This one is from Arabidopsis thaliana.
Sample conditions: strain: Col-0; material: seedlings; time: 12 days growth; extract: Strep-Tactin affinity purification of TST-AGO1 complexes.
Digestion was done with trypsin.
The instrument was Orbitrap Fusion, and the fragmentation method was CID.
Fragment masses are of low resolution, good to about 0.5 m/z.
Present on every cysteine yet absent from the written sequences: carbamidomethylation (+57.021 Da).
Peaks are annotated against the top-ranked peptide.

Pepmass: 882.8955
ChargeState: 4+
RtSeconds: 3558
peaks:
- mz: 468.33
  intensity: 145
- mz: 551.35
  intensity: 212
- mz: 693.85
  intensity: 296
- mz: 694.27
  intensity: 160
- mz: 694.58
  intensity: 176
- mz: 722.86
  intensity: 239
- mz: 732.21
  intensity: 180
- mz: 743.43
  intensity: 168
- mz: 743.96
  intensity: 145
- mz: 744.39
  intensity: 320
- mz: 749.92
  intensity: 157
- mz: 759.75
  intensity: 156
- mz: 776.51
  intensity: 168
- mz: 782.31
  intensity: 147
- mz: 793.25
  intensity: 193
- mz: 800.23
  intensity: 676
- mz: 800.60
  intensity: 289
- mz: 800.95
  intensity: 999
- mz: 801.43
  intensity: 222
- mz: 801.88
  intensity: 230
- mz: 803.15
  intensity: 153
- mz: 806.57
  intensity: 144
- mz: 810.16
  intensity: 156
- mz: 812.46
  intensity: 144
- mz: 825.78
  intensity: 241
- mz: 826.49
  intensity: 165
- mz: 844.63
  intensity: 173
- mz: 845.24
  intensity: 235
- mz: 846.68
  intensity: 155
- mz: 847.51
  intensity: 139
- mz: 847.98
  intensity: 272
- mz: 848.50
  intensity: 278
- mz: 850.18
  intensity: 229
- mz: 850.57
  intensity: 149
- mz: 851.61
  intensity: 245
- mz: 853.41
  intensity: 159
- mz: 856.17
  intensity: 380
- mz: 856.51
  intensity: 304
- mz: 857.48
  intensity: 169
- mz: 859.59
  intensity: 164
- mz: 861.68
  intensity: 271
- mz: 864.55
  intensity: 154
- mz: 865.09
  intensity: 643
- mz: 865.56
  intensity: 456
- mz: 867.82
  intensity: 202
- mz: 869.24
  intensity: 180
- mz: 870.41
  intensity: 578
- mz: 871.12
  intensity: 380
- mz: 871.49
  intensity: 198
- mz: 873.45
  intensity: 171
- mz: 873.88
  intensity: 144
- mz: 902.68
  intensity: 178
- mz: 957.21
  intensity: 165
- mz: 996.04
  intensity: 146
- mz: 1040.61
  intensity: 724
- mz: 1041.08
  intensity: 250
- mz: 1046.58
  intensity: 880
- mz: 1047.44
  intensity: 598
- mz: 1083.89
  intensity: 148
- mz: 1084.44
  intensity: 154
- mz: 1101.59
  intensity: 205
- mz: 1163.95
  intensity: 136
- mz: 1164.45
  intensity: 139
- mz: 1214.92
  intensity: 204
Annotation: y11 at 1164.45; y16(2+) at 826.49; y20(2+) at 1040.61; y21(2+) +S at 1083.89; y22(2+) +C at 1163.95; b5 at 468.33; b7 +FQ at 743.43; b10 +QVM at 1101.59
Proposed sequence: TPLGVFQQVMTCSPCNGTGEISKPCGACSGDGR
Reliability: 0.90
Not ruled out: nothing close
Theoretical neutral mass: 3527.5360 Da
Precursor mass error: +4.8 ppm
Matched intensity: 11%
Bonds covered: 8 of 32
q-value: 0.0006
Residues the ladder does not order: T1-V5, F6-Q7, Q8-M10, P14-G17, T18-S22, K23-R33